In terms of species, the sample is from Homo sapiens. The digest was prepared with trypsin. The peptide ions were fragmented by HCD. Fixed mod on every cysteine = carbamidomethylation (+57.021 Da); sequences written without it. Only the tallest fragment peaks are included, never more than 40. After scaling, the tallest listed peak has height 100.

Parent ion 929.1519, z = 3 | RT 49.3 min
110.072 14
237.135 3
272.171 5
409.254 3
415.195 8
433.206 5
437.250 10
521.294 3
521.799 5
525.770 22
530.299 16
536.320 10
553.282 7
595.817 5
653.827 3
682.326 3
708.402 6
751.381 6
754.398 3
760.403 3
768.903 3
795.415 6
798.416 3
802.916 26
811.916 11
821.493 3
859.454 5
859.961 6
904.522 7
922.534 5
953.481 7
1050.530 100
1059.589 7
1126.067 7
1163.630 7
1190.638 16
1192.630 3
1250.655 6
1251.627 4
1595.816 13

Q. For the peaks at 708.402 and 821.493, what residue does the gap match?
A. The difference is 113.091, which corresponds to leucine or isoleucine (L/I), residue mass 113.084.

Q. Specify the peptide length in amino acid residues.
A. 26 amino acid residues.

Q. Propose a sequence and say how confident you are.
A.
1) LSVHVTALTHMPTFSIPGTLESGHPR, 99%

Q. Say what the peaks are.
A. imm H = 110.072, VH internal = 237.135, y2 = 272.171, a4 = 409.254, PTFS internal = 433.206, b4 = 437.250, b10-H2O 2+ = 521.294, y10 2+ = 525.770, b10 2+ = 530.299, b5 = 536.320, y5 = 553.282, b11 2+ = 595.817, y6 = 682.326, b7 = 708.402, y7 = 795.415, y15 2+ = 798.416, b15-H2O 2+ = 802.916, b15 2+ = 811.916, b8 = 821.493, b16-H2O 2+ = 859.454, b16-H2O 2+ isotope = 859.961, b9-H2O = 904.522, b9 = 922.534, y9 = 953.481, y10 = 1050.530, b10 = 1059.589, y11 = 1163.630, b11 = 1190.638, y12 = 1250.655, y15 = 1595.816

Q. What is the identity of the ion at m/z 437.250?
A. You are looking at b4 at m/z 437.250, which corresponds to the first 4 residues (LSVH), charge 1+.

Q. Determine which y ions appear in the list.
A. y2, y5, y6, y7, y9, y10, y11, y12 and y15.